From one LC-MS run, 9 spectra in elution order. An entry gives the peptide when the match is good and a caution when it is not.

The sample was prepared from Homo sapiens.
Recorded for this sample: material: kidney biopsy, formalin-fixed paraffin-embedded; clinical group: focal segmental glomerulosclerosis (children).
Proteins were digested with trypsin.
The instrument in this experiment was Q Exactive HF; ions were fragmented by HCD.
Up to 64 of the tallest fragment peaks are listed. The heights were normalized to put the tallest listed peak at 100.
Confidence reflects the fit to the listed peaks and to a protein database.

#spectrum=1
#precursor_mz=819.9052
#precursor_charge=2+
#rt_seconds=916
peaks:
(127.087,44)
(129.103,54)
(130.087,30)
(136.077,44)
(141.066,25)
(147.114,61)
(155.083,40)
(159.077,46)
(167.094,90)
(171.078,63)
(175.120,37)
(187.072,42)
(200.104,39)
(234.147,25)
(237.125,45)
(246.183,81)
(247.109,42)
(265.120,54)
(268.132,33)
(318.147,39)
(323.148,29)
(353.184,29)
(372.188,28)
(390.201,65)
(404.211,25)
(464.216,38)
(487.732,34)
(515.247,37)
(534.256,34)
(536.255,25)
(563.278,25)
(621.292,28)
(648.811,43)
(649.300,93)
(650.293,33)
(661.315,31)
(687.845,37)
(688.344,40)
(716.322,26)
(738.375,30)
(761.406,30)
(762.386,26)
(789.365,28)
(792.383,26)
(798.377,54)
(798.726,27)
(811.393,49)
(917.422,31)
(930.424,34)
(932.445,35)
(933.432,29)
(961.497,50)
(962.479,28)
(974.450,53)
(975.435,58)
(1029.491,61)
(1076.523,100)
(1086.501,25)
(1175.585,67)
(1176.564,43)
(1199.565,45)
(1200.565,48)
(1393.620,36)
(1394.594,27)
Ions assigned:
147.114,y1
246.183,y2
761.406,y6
961.497,y8
1076.523,y9
1175.585,y10
687.845,y12++
738.375,y13++
265.120,b2
464.216,b4
1393.620,b12
129.103,y1-H2O
130.087,y1-NH3
247.109,b2-H2O
318.147,b3-H2O
237.125,a2
811.393,prec-NH3++
136.077,immonium Y
688.344,y12++ isotope
Interpretation: YTAQVDAEEK(+14.02)EDVK
Chance of being right: 0.45
Other possibilities: YTAQVDAEE(+14.02)KEDVK 0.15; YTAQVDAEEKE(+14.02)DVK 0.15; YTAQVDAEEKED(+14.02)VK 0.10
The peaks do not settle the modification site.

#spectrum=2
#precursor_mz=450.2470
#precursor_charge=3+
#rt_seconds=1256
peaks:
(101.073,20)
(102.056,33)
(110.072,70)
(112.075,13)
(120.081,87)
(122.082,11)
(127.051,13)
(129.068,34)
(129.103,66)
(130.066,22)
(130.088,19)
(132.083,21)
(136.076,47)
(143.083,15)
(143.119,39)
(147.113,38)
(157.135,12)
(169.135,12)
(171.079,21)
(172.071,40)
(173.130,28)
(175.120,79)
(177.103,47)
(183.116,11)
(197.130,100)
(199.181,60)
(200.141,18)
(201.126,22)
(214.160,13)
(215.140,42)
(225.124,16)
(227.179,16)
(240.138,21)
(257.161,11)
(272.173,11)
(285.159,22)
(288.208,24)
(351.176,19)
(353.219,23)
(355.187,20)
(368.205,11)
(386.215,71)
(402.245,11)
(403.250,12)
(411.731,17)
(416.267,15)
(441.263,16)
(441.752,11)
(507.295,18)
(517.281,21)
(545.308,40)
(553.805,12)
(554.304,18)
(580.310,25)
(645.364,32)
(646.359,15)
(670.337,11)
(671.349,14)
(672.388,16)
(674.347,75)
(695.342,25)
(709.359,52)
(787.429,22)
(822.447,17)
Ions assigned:
147.113,y1
507.295,y4
709.359,y6
355.187,y6++
822.447,y7
411.731,y7++
553.805,y10++
129.103,y1-H2O
130.088,y1-NH3
645.364,y6-CH4SO
225.124,b2-H2O
102.056,a1
215.140,a2
Interpretation: EIGNIISDAM(+15.99)K(+14.02)K
Chance of being right: 0.35
Other possibilities: other 0.65

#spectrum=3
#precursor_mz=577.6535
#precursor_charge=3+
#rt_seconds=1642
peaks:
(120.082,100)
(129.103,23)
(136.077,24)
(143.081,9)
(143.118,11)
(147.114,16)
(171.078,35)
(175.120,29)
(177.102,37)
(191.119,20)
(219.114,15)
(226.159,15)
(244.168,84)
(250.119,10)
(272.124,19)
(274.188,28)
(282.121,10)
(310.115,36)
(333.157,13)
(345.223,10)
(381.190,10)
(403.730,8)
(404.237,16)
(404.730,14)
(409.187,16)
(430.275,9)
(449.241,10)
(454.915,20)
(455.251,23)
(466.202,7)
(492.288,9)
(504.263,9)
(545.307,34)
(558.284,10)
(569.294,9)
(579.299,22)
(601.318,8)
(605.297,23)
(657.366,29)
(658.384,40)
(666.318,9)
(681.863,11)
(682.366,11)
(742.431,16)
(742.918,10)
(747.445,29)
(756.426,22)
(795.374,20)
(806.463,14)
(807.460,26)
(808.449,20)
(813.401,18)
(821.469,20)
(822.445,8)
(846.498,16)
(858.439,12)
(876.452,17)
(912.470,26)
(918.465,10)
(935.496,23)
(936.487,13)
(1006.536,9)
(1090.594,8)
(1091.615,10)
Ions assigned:
175.120,y1
274.188,y2
605.297,y5
876.452,y8
558.284,b5
657.366,b6
756.426,b7
858.439,y8-H2O
Interpretation: ENK(+14.02)TAVVVGTITDDVR
Chance of being right: 0.30
Other possibilities: E(+14.02)NKTAVVVGTITDDVR 0.10; other 0.60
The peaks do not settle the modification site.

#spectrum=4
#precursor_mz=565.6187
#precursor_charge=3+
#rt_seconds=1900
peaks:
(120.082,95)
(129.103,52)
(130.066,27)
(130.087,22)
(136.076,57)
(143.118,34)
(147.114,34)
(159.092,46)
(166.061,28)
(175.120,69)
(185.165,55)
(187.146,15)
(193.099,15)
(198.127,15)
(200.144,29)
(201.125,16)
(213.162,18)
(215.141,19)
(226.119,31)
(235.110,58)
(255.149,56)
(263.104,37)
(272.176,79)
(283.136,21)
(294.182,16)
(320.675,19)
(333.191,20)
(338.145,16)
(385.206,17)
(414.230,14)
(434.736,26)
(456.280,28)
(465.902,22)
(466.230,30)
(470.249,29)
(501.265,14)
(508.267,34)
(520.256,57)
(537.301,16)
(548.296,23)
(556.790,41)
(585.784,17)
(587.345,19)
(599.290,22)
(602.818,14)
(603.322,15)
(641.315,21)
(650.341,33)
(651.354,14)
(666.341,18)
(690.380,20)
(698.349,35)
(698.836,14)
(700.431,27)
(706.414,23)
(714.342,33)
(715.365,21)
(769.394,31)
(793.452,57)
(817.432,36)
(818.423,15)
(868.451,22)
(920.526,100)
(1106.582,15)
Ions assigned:
175.120,y1
520.256,y4
714.342,y6
585.784,y10++
698.349,y12++
650.341,y6-CH4SO
666.341,y12-CH4SO++
272.176,a2
159.092,immonium W
Interpretation: WLPQN(+0.98)DLLGHPM(+15.99)TR
Chance of being right: 0.30
Other possibilities: WLPQN(+0.98)DLLGHP(+15.99)MTR 0.10; other 0.60
The peaks do not settle the modification site.

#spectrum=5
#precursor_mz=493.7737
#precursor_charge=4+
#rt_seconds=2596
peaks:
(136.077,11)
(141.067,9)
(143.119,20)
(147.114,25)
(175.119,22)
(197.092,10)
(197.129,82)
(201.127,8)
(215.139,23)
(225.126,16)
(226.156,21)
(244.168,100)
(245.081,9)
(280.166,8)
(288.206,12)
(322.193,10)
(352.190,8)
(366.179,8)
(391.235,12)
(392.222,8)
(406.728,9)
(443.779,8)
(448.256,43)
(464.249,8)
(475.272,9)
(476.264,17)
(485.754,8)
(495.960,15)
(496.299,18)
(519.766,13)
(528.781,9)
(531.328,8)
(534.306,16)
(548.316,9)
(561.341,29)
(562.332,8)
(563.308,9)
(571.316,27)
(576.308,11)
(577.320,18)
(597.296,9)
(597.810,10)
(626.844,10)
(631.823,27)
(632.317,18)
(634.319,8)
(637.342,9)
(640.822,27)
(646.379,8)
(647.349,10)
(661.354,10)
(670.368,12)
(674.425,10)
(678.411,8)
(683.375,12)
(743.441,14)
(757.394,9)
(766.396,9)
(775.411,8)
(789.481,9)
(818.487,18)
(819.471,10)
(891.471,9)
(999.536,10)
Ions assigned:
147.114,y1
244.168,y2
391.235,y3
448.256,y4
561.341,y5
674.425,y6
818.487,y8
743.441,y13++
495.960,y13+++
534.306,y14+++
577.320,y15+++
226.156,y2-H2O
225.126,b2-H2O
999.536,b8-H2O
597.296,b10-H2O++
640.822,b11-H2O++
215.139,a2
496.299,y13+++ isotope
Interpretation: ELEDFK(+14.02)LQHGSILGFPK
Chance of being right: 0.70
Other possibilities: ELE(+14.02)DFKLQHGSILGFPK 0.10; ELED(+14.02)FKLQHGSILGFPK 0.05; other 0.15
The peaks do not settle the modification site.

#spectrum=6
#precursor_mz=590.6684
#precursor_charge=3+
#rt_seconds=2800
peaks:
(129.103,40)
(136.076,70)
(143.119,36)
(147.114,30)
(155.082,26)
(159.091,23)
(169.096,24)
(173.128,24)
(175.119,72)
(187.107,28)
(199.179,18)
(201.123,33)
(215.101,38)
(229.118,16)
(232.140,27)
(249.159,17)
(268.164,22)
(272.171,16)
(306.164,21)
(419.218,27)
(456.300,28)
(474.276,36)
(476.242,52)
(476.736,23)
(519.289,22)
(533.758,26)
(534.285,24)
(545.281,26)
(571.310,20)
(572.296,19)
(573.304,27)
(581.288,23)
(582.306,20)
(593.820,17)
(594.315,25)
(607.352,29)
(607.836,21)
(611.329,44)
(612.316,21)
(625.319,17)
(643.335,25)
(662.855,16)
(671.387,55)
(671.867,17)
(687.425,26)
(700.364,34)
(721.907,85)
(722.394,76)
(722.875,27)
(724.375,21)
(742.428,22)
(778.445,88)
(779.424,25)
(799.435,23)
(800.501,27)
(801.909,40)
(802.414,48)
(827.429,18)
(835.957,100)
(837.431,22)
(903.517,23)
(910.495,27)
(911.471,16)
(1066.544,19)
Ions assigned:
175.119,y1
232.140,y2
474.276,y4
611.329,y5
306.164,y5++
910.495,y7
607.352,y9++
671.387,y10++
721.907,y11++
778.445,y12++
835.957,y13++
215.101,b2
662.855,y10-NH3++
827.429,y13-NH3++
187.107,a2
456.300,internal K(+28.03)WI
159.091,immonium W
Interpretation: VDLTQFK(+28.03)WIHIEGR
Chance of being right: 0.85
Other possibilities: other 0.15
Monoisotopic mass: 1768.9624 Da | Matched intensity: 37% | Bonds covered: 10 of 13 | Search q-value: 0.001

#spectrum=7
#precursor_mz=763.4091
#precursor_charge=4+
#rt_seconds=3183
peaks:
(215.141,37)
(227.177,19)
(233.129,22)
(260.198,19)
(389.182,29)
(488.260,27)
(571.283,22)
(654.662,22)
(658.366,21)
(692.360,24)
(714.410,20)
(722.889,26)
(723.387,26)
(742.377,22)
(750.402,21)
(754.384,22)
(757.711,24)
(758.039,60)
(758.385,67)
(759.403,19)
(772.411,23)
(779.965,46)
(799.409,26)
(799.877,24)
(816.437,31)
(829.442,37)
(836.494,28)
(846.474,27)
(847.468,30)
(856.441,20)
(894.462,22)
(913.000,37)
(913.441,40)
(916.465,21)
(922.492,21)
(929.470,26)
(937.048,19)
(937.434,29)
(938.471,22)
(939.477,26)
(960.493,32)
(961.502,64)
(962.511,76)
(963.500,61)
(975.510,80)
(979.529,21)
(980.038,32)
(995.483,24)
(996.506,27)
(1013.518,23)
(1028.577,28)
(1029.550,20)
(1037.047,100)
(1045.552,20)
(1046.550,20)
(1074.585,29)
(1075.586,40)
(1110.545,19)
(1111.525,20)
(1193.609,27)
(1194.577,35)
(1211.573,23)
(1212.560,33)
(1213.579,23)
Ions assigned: nothing assigned
Interpretation: unknown

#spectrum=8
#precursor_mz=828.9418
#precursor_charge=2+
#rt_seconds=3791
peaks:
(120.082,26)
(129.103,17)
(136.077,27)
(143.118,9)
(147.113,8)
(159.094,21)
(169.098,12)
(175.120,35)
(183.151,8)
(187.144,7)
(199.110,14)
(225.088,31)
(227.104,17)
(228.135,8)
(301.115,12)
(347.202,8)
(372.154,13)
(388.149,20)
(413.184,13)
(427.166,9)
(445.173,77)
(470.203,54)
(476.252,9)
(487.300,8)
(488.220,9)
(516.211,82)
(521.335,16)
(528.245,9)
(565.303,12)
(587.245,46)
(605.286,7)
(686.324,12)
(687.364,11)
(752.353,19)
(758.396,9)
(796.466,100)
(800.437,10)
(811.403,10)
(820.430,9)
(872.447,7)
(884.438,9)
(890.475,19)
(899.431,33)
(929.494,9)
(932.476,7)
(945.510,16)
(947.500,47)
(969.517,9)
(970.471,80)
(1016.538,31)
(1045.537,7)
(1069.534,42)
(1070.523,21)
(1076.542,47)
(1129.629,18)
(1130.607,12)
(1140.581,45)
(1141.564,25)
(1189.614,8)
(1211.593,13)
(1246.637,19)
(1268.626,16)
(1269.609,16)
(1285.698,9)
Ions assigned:
175.120,y1
487.300,y4
929.494,y8
1016.538,y9
1129.629,y10
565.303,y10++
1285.698,y11
301.115,b3
372.154,b4
528.245,b5
970.471,b9
820.430,prec-NH3++
Interpretation: DANAK(+27.99)LSELEAALQR
Chance of being right: 0.90
Other possibilities: none found
Monoisotopic mass: 1655.8479 Da | Matched intensity: 18% | Bonds covered: 8 of 14 | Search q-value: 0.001

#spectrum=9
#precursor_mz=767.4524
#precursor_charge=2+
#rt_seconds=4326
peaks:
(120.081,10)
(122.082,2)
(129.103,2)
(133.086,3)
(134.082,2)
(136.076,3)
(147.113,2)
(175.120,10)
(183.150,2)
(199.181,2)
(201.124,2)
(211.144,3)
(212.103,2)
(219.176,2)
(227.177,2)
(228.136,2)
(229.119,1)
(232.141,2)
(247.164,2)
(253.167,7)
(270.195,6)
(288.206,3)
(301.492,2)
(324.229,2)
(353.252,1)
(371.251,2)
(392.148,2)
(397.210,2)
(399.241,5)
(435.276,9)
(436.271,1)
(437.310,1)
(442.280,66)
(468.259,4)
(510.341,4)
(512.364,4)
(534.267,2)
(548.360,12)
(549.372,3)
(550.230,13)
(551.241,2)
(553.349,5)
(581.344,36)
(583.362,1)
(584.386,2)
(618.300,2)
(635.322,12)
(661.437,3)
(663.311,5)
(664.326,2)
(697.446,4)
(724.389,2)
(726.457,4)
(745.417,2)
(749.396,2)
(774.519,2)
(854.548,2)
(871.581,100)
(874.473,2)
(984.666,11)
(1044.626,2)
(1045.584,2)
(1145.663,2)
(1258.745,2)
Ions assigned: nothing assigned
Interpretation: none found